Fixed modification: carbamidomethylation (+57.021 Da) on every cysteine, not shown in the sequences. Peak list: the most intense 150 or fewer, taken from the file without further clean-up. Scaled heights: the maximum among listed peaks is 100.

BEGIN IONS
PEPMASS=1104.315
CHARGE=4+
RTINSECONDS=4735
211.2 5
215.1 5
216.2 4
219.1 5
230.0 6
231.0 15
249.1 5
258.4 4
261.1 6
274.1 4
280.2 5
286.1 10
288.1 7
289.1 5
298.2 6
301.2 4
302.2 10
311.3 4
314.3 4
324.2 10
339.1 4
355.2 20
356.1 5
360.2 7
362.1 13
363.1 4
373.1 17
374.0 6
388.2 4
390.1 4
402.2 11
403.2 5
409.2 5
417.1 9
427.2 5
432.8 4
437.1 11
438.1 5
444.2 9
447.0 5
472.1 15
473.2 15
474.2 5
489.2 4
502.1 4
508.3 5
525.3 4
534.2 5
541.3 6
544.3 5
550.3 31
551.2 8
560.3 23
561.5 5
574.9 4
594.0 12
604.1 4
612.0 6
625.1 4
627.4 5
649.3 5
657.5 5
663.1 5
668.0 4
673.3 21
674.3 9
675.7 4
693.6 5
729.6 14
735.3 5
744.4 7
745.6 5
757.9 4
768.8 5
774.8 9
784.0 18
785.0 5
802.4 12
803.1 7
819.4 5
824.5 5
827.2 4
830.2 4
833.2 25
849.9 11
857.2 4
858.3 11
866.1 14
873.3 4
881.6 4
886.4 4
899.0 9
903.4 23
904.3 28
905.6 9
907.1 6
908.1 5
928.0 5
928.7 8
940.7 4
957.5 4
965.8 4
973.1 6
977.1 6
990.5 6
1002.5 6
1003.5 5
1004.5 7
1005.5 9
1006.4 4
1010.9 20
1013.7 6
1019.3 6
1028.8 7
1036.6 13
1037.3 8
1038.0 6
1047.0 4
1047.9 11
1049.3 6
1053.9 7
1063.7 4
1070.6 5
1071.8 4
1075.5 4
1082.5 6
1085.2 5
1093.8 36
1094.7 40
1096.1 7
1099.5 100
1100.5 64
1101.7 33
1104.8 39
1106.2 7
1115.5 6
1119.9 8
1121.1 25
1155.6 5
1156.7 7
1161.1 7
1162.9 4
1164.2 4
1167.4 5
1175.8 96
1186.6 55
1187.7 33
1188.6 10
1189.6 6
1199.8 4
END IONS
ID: VSWVPDPNRAVLLIHDMQNYFVDAFTAGASPVTELSANIR
Confidence: 99%
Close rivals: none
Modifications: none | Share of listed intensity explained: 38% | Bond coverage: 16 of 39 | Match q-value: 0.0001 | From protein: Isochorismatase (dhbB, P45743) | Location: 22-61 | Protein's organism: Bacillus subtilis | Order taken from the database: V1-W3, P5-H15, D16-Q18, Y20-D23, A24-A29, I39-R40
Peak assignments:
mz,ion
288.1,y2
355.2,b3-H2O
356.1,b3-H2O 13C
373.1,b3
374.0,b3 13C
402.2,y3
444.2,a4
472.1,b4
473.2,y4
474.2,y4 13C
550.3,y10++
560.3,y5
561.5,y5 13C
594.0,y11++
673.3,y6
674.3,y6 13C
802.4,y7
849.9,b15++
903.4,y8
904.3,b23+++
1002.5,y9
1036.6,b18++
1093.8,b19++
1099.5,y10
1100.5,y10 13C
1186.6,y11
1187.7,y11 13C

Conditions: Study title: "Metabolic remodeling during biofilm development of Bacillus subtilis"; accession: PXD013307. Organism(s): Bacillus subtilis subsp. subtilis NCIB 3610 = ATCC 6051 = DSM 10. Sample conditions: strain: NCIB 3610; material: pellicle biofilm cells; time: 28 h. Proteins were cut into peptides with trypsin. MS2 fragmentation method: HCD. MS2 resolution: low (0.5 m/z tolerance).